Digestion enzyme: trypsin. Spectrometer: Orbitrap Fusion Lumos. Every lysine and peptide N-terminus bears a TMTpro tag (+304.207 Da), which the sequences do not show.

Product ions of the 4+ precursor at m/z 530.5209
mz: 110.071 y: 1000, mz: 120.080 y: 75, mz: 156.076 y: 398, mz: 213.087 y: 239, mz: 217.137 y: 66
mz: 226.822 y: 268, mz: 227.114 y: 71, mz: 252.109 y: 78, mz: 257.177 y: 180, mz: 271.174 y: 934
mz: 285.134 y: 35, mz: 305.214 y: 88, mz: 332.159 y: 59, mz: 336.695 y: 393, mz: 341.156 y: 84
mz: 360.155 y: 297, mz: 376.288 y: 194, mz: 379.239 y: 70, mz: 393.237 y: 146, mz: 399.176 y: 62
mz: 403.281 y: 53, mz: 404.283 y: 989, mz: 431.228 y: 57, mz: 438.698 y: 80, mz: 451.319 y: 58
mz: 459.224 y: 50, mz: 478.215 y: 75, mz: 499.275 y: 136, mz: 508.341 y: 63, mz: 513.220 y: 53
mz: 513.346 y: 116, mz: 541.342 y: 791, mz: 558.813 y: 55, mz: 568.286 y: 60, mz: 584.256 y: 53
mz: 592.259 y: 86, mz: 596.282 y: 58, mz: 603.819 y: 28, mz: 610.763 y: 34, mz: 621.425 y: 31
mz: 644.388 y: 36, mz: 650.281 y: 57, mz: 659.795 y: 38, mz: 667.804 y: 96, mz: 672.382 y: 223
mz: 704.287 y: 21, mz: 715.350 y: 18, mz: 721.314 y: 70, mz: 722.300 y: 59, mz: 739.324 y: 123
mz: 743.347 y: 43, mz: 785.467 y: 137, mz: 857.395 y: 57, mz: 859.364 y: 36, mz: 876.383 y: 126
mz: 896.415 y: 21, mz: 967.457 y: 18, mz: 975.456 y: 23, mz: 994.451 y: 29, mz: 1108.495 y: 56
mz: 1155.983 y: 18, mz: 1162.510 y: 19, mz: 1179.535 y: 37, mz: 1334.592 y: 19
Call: VHMLPDFVHFNHNAH
Conf.: 99%
Modified residues: only the fixed ones
Calculated monoisotopic mass: 2118.0542 Da
Error: +0.1 ppm
Intensity explained: 83%
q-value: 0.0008
Specificity: one end was not made by the enzyme
Labelled peaks:
mz: 110.071 y: 1000 ion: H immonium, mz: 120.080 y: 75 ion: F immonium, mz: 156.076 y: 398 ion: y1, mz: 213.087 y: 239 ion: internal PD, mz: 217.137 y: 66 ion: none
mz: 226.822 y: 268 ion: none, mz: 227.114 y: 71 ion: y2, mz: 252.109 y: 78 ion: internal NH, mz: 257.177 y: 180 ion: none, mz: 271.174 y: 934 ion: b2^2
mz: 285.134 y: 35 ion: internal HF, mz: 305.214 y: 88 ion: cleaved tag, mz: 332.159 y: 59 ion: none, mz: 336.695 y: 393 ion: b3^2, mz: 341.156 y: 84 ion: y3
mz: 360.155 y: 297 ion: internal PDF, mz: 376.288 y: 194 ion: a1, mz: 379.239 y: 70 ion: none, mz: 393.237 y: 146 ion: b4^2, mz: 399.176 y: 62 ion: internal HFN
mz: 403.281 y: 53 ion: none, mz: 404.283 y: 989 ion: b1, mz: 431.228 y: 57 ion: none, mz: 438.698 y: 80 ion: y7^2, mz: 451.319 y: 58 ion: none
mz: 459.224 y: 50 ion: internal PDFV, mz: 478.215 y: 75 ion: y4, mz: 499.275 y: 136 ion: b6^2, mz: 508.341 y: 63 ion: none, mz: 513.220 y: 53 ion: internal FNHN
mz: 513.346 y: 116 ion: a2, mz: 541.342 y: 791 ion: b2, mz: 558.813 y: 55 ion: none, mz: 568.286 y: 60 ion: none, mz: 584.256 y: 53 ion: none
mz: 592.259 y: 86 ion: y5, mz: 596.282 y: 58 ion: internal PDFVH, mz: 603.819 y: 28 ion: none, mz: 610.763 y: 34 ion: y10-NH3^2, mz: 621.425 y: 31 ion: none
mz: 644.388 y: 36 ion: a3, mz: 650.281 y: 57 ion: none, mz: 659.795 y: 38 ion: none, mz: 667.804 y: 96 ion: y11^2, mz: 672.382 y: 223 ion: b3
mz: 704.287 y: 21 ion: none, mz: 715.350 y: 18 ion: none, mz: 721.314 y: 70 ion: none, mz: 722.300 y: 59 ion: y6-NH3, mz: 739.324 y: 123 ion: y6
mz: 743.347 y: 43 ion: internal PDFVHF, mz: 785.467 y: 137 ion: b4, mz: 857.395 y: 57 ion: none, mz: 859.364 y: 36 ion: y7-NH3, mz: 876.383 y: 126 ion: y7
mz: 896.415 y: 21 ion: none, mz: 967.457 y: 18 ion: none, mz: 975.456 y: 23 ion: y8, mz: 994.451 y: 29 ion: none, mz: 1108.495 y: 56 ion: none
mz: 1155.983 y: 18 ion: none, mz: 1162.510 y: 19 ion: none, mz: 1179.535 y: 37 ion: none, mz: 1334.592 y: 19 ion: y11